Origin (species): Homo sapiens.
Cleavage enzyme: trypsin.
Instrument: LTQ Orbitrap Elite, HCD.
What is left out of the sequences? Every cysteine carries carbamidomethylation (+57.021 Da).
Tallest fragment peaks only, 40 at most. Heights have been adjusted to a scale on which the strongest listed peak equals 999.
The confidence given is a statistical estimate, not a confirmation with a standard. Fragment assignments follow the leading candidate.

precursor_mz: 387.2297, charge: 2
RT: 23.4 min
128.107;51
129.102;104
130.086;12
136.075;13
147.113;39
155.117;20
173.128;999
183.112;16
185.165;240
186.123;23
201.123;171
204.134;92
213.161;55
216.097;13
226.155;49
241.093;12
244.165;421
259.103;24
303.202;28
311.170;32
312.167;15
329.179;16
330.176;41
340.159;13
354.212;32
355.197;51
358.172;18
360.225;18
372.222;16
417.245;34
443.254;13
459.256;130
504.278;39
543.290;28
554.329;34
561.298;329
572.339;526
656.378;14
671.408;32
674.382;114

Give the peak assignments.
129.102 is y1-H2O, 130.086 is y1-NH3, 147.113 is y1, 185.165 is a2, 186.123 is y2-H2O, 204.134 is y2, 213.161 is b2, 259.103 is internal GSGG, 303.202 is y3, 329.179 is y8-NH3++, 360.225 is y4, 417.245 is y5, 504.278 is y6, 543.290 is y7-H2O, 561.298 is y7, 656.378 is y8-H2O, 674.382 is y8

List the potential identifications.
VLGSGGVGK (0.99)